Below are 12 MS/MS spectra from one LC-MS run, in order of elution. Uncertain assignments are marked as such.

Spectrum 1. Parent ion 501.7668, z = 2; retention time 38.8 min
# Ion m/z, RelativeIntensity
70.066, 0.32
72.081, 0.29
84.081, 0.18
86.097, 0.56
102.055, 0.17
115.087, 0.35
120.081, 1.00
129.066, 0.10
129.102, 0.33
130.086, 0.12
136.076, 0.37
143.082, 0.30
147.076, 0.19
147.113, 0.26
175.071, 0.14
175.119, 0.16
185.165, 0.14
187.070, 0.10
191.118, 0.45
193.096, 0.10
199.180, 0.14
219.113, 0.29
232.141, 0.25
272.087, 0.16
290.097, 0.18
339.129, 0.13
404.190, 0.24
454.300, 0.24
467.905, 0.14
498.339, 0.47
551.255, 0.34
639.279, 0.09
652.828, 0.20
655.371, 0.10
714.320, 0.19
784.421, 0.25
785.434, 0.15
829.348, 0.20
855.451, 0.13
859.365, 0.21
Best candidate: ESGTEPLIR via the M+1 peak (long shot, 25%); alternatively ESGTEPLLR via the M+1 peak (long shot, 25%); alternatively something else (toss-up, 50%)
Precursor neutral mass: 1001.519 Da (M+1 peak)
Labelled peaks for the leading candidate: immonium P 70.066; immonium L/I 86.097; a1 102.055; y1 175.119; y4 498.339; b7 714.320; y8-NH3 855.451

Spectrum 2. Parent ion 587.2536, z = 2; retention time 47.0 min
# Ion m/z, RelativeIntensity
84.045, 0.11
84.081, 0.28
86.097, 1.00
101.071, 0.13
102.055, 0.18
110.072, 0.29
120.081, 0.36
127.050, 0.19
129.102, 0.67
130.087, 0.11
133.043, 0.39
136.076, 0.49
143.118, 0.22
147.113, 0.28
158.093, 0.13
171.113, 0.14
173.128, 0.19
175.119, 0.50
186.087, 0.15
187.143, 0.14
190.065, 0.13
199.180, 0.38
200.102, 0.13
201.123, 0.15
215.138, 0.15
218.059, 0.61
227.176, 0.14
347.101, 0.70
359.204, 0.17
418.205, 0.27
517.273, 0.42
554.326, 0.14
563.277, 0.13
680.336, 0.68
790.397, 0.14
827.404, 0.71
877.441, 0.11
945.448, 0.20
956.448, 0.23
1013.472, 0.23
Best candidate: C(cam)GQ(deam)FYVNER (near certain, 99%)
Mass error: +0.5 ppm
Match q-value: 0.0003
Precursor neutral mass: 1172.493 Da
Labelled peaks: immonium E-H2O 84.045; immonium E 102.055; immonium F 120.081; a1 133.043; immonium Y 136.076; y1-NH3 158.093; y1 175.119; a2 190.065; b2 218.059; b3 347.101; y3 418.205; y4 517.273; y5 680.336; y6 827.404; y7 956.448; y8 1013.472

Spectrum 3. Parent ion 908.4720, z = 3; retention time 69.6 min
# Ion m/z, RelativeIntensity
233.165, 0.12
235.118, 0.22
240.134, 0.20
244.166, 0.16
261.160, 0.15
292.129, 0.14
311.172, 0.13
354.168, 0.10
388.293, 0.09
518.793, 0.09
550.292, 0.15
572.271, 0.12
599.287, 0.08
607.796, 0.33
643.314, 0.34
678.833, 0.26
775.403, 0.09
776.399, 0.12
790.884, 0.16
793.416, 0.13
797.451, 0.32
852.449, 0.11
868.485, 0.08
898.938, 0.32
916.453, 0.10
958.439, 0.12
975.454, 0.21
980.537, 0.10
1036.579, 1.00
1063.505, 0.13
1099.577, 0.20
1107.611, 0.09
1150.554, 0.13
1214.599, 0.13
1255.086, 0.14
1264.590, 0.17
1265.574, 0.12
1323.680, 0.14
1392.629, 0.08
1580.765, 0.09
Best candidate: QVLSGM(ox)TGNAPAAAAATSAPAAPAGNTIPK via the M+1 peak (toss-up, 60%); alternatively something else (toss-up, 40%)
Precursor neutral mass: 2722.394 Da (M+1 peak)
Labelled peaks: internal APA 240.134; y2 244.166; internal APAA 311.172; y11(2+) 518.793; y8 797.451; y9 868.485; b10-NH3 958.439; b10 975.454; y11 1036.579; y12 1107.611

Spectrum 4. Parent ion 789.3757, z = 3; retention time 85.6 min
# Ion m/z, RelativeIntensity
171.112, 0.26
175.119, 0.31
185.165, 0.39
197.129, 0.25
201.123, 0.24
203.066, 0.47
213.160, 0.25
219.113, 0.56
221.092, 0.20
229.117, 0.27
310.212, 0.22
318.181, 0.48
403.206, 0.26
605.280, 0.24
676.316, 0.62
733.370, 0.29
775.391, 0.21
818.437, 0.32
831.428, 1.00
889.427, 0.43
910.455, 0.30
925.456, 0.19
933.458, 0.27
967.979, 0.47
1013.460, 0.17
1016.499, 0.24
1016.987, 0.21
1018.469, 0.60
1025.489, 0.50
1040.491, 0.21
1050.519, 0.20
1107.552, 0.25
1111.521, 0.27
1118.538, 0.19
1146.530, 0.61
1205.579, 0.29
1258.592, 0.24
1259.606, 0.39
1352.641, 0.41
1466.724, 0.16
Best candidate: no confident match
Precursor neutral mass: 2365.105 Da

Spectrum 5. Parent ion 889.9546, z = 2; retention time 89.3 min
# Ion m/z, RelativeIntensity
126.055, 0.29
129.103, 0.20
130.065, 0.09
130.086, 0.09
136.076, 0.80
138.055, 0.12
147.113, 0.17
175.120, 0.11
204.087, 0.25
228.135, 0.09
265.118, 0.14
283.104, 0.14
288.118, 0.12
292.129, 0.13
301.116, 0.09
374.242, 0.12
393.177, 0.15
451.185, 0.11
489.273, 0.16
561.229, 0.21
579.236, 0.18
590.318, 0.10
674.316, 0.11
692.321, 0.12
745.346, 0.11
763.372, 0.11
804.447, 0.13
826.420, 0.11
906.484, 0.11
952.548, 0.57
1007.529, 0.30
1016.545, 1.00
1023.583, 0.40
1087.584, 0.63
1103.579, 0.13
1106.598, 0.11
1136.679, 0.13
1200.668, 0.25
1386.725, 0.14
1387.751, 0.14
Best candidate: GAYTGEIAPAM(ox)LVDAGVK (toss-up, 40%); alternatively something else (toss-up, 60%)
Precursor neutral mass: 1777.895 Da
Labelled peaks: y1-H2O 129.103; y1-NH3 130.086; immonium Y 136.076; y1 147.113; internal AGV 228.135; internal YT 265.118; internal TGE 288.118; b3 292.129; y4 374.242; b4 393.177; internal YTGE 451.185; y5 489.273; b6-H2O 561.229; b6 579.236; b7-H2O 674.316; b7 692.321; b8-H2O 745.346; b8 763.372; y10-CH4SO 952.548; y10 1016.545; y11-CH4SO 1023.583; y11 1087.584; y12 1200.668; y14 1386.725

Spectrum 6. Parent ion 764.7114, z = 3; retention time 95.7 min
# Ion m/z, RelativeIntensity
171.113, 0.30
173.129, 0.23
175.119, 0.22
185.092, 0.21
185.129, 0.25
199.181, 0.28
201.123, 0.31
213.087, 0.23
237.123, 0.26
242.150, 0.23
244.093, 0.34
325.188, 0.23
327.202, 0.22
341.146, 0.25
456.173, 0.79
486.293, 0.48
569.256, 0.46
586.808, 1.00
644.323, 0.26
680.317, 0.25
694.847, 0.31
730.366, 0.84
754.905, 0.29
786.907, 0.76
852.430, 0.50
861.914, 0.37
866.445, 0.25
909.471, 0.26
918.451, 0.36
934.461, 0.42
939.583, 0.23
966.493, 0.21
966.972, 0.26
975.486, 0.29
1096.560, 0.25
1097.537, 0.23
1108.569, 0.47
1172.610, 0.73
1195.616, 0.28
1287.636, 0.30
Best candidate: ETGADLMLATDPDADRVGIAMK via the M+2 peak (very likely, 90%)
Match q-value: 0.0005
Precursor neutral mass: 2291.112 Da (M+2 peak)
Labelled peaks: internal GI 171.113; internal LA 185.129; b2-H2O 213.087; internal GIA 242.150; internal GAD 244.093; b4-H2O 341.146; b5-H2O 456.173; b6-H2O 569.256; y11(2+) 586.808; y12(2+) 644.323; y13(2+) 694.847; y14(2+) 730.366; y15(2+) 786.907; y16(2+) 852.430; y11 1172.610; y12 1287.636

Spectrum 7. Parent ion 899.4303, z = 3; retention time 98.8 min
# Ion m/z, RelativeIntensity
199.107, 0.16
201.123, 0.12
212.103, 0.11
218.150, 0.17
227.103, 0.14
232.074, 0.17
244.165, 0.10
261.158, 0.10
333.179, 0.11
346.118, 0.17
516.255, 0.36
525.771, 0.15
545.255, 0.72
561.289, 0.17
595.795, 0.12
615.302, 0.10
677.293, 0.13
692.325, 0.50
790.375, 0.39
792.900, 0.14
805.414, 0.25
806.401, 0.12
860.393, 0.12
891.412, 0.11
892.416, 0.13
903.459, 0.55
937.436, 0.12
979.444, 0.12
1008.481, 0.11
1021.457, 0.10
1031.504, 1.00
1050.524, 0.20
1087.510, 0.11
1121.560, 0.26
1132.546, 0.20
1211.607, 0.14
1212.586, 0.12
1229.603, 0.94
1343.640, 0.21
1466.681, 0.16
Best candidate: TM(ox)NKDAIIFAC(cam)ANPTPEIFPDDAK via the M+1 peak (near certain, 99%)
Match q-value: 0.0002
Precursor neutral mass: 2695.269 Da (M+1 peak)
Labelled peaks: internal PT 199.107; y2-NH3 201.123; internal NP 212.103; y2 218.150; internal PE 227.103; internal AC(cam) 232.074; internal IF 261.158; y3 333.179; internal C(cam)AN 346.118; y9(2+) 516.255; b9(2+) 525.771; y5 545.255; b10(2+) 561.289; y11(2+) 615.302; b6 677.293; y6 692.325; b7 790.375; y7 805.414; b8 903.459; b17-NH3(2+) 937.436; y9 1031.504; b9 1050.524; b10 1121.560; y10 1132.546; y11-H2O 1211.607; y11-NH3 1212.586; y11 1229.603; y12 1343.640; b13 1466.681

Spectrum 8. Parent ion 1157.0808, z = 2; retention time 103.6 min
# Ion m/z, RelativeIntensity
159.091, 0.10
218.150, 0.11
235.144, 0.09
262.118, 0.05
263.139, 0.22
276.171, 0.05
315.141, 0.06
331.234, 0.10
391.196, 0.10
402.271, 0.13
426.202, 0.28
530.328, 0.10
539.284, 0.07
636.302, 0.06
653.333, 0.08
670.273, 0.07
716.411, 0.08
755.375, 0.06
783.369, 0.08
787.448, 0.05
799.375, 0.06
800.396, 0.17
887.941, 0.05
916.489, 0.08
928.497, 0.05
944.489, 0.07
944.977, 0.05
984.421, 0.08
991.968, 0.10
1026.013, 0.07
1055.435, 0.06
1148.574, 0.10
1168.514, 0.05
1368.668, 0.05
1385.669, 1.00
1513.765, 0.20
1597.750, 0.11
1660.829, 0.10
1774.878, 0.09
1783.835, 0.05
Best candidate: unidentified
Precursor neutral mass: 2312.147 Da

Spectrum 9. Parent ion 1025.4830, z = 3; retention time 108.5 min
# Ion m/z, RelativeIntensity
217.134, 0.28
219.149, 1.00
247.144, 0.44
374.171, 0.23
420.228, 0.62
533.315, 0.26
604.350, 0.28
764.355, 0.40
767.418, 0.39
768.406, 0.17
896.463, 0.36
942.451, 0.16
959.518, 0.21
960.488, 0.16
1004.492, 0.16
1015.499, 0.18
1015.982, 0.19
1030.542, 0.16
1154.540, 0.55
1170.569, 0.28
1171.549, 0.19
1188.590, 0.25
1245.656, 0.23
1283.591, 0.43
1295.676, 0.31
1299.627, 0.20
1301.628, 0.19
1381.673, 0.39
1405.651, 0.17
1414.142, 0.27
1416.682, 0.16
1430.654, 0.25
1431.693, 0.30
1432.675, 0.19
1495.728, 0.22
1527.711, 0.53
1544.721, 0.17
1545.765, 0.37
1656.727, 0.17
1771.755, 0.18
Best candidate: FVENNDDLKILDEPFEEEEYAIC(cam)LK via the M+2 peak (near certain, 98%)
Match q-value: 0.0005
Precursor neutral mass: 3073.427 Da (M+2 peak)
Labelled peaks: a2 219.149; b2 247.144; internal EPF 374.171; y3 420.228; y4 533.315; y5 604.350; y12(2+) 764.355; y6 767.418; y7 896.463; b17-NH3(2+) 1015.982; y9 1154.540; b10-H2O 1170.569; b10-NH3 1171.549; b10 1188.590; y10 1283.591; b12 1416.682; y11 1430.654; y12 1527.711; b13 1545.765; y13 1656.727; y14 1771.755

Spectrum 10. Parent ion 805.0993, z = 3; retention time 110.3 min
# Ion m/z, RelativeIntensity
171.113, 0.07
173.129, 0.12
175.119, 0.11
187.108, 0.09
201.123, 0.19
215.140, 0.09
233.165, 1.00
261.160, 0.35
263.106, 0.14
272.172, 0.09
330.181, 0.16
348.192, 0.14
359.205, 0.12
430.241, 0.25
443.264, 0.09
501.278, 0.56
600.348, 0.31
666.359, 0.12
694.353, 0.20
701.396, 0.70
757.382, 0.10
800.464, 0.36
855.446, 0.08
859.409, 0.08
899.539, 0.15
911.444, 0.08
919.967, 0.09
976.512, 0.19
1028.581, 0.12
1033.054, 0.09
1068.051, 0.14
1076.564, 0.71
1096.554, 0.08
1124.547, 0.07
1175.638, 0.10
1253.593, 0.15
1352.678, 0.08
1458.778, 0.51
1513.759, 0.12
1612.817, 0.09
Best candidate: FISLLENHPWFEVVTVAASPR via the M+1 peak (near certain, 99%)
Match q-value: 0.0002
Precursor neutral mass: 2412.276 Da (M+1 peak)
Labelled peaks: internal VA 171.113; internal IS-CO 173.129; y1 175.119; internal IS 201.123; a2 233.165; b2 261.160; y2 272.172; b3-H2O 330.181; b3 348.192; y3 359.205; y4 430.241; b4-H2O 443.264; y5 501.278; y6 600.348; y7 701.396; b12(2+) 757.382; y8 800.464; y15(2+) 855.446; y9 899.539; y16-NH3(2+) 911.444; y16(2+) 919.967; y17(2+) 976.512; y10 1028.581; y18(2+) 1033.054; y19-NH3(2+) 1068.051; y19(2+) 1076.564; y11 1175.638; y13 1458.778; b12 1513.759; b13 1612.817

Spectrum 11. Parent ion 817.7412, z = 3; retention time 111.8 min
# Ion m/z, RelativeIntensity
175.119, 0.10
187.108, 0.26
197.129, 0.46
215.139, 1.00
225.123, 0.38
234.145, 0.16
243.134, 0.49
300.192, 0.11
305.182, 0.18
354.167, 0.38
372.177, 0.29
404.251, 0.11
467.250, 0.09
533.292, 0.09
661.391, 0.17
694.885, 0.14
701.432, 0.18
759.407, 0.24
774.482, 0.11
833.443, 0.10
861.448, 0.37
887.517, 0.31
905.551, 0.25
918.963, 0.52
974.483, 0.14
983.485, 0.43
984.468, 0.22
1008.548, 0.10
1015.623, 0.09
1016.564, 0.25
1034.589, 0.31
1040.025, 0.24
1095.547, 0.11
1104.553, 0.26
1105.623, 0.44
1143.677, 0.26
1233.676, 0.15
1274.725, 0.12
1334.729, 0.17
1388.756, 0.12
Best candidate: EIELEDGFENMGAQLIKEVASK via the M+1 peak (toss-up, 50%); alternatively EIELEDGFENMGAQIIKEVASK via the M+1 peak (toss-up, 50%)
Precursor neutral mass: 2450.202 Da (M+1 peak)
Labelled peaks for the leading candidate: a2 215.139; b2-H2O 225.123; y2 234.145; b2 243.134; y3 305.182; b3-H2O 354.167; b3 372.177; y4 404.251; b4-H2O 467.250; y5 533.292; y6 661.391; y13(2+) 694.885; y14(2+) 759.407; y7 774.482; y16(2+) 861.448; y17(2+) 918.963; y18-H2O(2+) 974.483; y18(2+) 983.485; y9 1015.623; y19(2+) 1040.025; y20-H2O(2+) 1095.547; y20(2+) 1104.553; y11 1143.677; y12 1274.725; y13 1388.756

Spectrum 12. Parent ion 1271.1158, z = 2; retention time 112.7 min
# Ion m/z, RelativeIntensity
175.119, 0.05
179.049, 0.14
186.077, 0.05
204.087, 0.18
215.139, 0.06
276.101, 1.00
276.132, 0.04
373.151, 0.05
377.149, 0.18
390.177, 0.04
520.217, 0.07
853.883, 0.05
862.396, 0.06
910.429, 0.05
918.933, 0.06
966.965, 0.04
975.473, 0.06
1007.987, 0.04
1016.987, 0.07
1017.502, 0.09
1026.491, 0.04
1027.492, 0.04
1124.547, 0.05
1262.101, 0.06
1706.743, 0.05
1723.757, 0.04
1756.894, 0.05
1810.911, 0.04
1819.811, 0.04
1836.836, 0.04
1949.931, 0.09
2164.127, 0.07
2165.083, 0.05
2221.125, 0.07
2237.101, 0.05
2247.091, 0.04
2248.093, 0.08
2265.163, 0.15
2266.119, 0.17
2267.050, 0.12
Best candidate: QFNFC(cam)SPETVREEVLLTLTPC(cam) via the M+1 peak (very likely, 90%)
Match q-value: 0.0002
Precursor neutral mass: 2540.217 Da (M+1 peak)
Labelled peaks: y1 179.049; internal LT 215.139; y2 276.101; b2 276.132; b3-NH3 373.151; y3 377.149; b3 390.177; b4-NH3 520.217; b14-NH3(2+) 853.883; b14(2+) 862.396; b15-NH3(2+) 910.429; b15(2+) 918.933; b16-NH3(2+) 966.965; b16(2+) 975.473; b17-H2O(2+) 1016.987; b17-NH3(2+) 1017.502; b19-NH3(2+) 1124.547; p-NH3(2+) 1262.101; b14-NH3 1706.743; b14 1723.757; y15 1756.894; b15-NH3 1819.811; b15 1836.836; b16 1949.931; b19-H2O 2247.091; b19-NH3 2248.093; b19 2265.163

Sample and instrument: Proteolytic enzyme: trypsin.